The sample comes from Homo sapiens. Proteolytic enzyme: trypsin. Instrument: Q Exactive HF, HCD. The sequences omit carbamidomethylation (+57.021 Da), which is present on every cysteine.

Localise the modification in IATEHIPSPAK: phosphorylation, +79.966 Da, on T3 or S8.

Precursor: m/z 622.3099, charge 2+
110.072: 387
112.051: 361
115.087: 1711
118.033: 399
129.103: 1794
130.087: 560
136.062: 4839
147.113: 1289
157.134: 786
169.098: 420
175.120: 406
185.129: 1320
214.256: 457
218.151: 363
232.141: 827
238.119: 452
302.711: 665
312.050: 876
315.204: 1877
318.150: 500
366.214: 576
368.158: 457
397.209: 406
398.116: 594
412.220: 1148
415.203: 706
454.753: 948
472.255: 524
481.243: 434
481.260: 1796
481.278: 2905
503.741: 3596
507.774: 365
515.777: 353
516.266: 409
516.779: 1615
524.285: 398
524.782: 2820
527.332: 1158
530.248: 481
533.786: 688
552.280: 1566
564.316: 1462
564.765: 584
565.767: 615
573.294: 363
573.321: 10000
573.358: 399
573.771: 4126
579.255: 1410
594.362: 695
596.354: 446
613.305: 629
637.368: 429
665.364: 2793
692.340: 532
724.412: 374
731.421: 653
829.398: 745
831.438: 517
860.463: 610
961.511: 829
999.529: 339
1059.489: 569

The site is S8, and the peptide is written IATEHIPS(+79.97)PAK. S8 accounts for b5 at 552.280, y5 at 579.255 and b6 at 665.364, which T3 cannot do.

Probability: 99%
Annotation:
precursor-H3PO4++: 573.321
y5-H3PO4: 481.278
b6: 665.364
y3: 315.204
y9-H3PO4++: 481.260
y1-H2O: 129.103
y10-H3PO4++: 516.779
b5: 552.280
y5: 579.255
b2: 185.129
y1: 147.113
y9-H3PO4: 961.511
a2: 157.134
y7: 829.398
y7++: 415.203
y6-H3PO4: 594.362
y7-H3PO4: 731.421
precursor-H2O++: 613.305
y10++: 565.767
y8-H3PO4: 860.463
y7-H3PO4++: 366.214
y9: 1059.489
y1-NH3: 130.087
y6: 692.340
b8-H3PO4: 831.438
y9++: 530.248
int(TEH): 368.158
int(TEHI): 481.243
a6: 637.368
int(PA): 169.098
b4-H2O: 397.209
a5: 524.285
Imm-H: 110.072
y2: 218.151
b10-H3PO4: 999.529